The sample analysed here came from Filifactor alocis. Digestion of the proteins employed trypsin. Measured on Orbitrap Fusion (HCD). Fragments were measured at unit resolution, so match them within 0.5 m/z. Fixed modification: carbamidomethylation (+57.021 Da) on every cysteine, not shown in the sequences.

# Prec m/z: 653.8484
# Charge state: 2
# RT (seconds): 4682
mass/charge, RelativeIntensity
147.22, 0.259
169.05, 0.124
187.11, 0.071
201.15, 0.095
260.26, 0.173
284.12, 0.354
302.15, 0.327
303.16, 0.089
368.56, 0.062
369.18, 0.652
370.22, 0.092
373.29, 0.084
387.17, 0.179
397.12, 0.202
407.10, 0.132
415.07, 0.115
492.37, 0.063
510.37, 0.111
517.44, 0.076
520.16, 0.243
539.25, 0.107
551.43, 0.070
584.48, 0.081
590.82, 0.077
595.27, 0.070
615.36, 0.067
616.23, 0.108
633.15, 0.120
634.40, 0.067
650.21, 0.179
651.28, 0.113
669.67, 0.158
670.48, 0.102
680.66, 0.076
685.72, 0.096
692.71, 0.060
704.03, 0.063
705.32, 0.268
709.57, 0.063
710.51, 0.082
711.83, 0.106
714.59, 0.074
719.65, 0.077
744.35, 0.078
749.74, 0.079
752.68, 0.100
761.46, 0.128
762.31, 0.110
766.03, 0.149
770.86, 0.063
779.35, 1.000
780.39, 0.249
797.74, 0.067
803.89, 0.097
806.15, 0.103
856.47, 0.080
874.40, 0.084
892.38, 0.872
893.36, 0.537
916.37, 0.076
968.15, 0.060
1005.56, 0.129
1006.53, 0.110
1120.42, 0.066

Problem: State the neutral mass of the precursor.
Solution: Taking the proton mass 1.00728 off the m/z and then multiplying by 2 gives 1305.682 Da.

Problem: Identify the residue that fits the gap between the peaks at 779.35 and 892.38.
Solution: A gap of 113.03 fits leucine or isoleucine (L/I), residue mass 113.08.

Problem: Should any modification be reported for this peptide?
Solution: None.

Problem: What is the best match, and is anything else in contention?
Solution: EGDIIENYIIK - confident

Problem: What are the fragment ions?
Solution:
  147.22 y1
  169.05 b2-H2O
  187.11 b2
  260.26 y2
  284.12 b3-H2O
  302.15 b3
  373.29 y3
  387.17 a4
  397.12 b4-H2O
  415.07 b4
  650.21 y5
  761.46 y6-H2O
  779.35 y6
  780.39 y6 isotope
  874.40 y7-H2O
  892.38 y7
  893.36 y7 isotope
  916.37 b8-H2O
  1005.56 y8
  1120.42 y9

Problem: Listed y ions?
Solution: y1, y2, y3, y5, y6, y7, y8 and y9.